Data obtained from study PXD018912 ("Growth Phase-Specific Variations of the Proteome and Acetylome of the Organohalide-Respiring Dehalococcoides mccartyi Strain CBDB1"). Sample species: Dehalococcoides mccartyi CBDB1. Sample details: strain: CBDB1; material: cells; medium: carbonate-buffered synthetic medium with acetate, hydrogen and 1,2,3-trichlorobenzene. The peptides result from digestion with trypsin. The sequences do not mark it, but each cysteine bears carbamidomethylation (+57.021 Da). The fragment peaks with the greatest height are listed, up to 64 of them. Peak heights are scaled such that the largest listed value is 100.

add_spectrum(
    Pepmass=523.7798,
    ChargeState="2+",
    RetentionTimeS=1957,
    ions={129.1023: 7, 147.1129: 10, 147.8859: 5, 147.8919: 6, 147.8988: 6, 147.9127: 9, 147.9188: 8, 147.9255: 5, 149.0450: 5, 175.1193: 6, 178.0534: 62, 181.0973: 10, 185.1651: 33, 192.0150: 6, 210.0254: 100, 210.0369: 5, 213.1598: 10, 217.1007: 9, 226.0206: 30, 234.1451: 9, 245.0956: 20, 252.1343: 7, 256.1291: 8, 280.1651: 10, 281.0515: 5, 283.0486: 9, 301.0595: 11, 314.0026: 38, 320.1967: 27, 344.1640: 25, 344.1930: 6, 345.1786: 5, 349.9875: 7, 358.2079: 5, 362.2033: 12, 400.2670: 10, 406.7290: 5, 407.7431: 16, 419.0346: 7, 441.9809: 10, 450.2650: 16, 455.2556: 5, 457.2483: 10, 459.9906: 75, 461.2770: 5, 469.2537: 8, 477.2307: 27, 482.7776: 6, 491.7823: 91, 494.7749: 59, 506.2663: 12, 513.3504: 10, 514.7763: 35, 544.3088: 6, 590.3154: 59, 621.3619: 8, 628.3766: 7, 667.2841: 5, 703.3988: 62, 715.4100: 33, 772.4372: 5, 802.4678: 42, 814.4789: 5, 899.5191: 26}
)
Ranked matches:
1. M(ox)PVILDQSK	0.99
Formula: C45H79N11O15S; Monoisotopic mass: 1045.5478 Da; Intensity explained: 42%; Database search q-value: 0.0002; From protein: [Fe] hydrogenase, HymB subunit (hymB, A0A916KM88); Location: 596-604; Taxon: Dehalococcoides mccartyi; Neutral mass: 1045.545 Da; Order taken from the database: none
Assigned peaks: 129.1023 is y1-H2O | 147.1129 is y1 | 181.0973 is b2-CH4SO | 217.1007 is a2 | 234.1451 is y2 | 245.0956 is b2 | 280.1651 is b3-CH4SO | 344.1640 is b3 | 344.1930 is y3-H2O | 345.1786 is y3-NH3 | 362.2033 is y3 | 450.2650 is y8^2+ | 457.2483 is b4 | 477.2307 is y4 | 491.7823 is prec-CH4SO^2+ | 514.7763 is prec-H2O^2+ | 590.3154 is y5 | 621.3619 is b6-CH4SO | 703.3988 is y6 | 802.4678 is y7 | 899.5191 is y8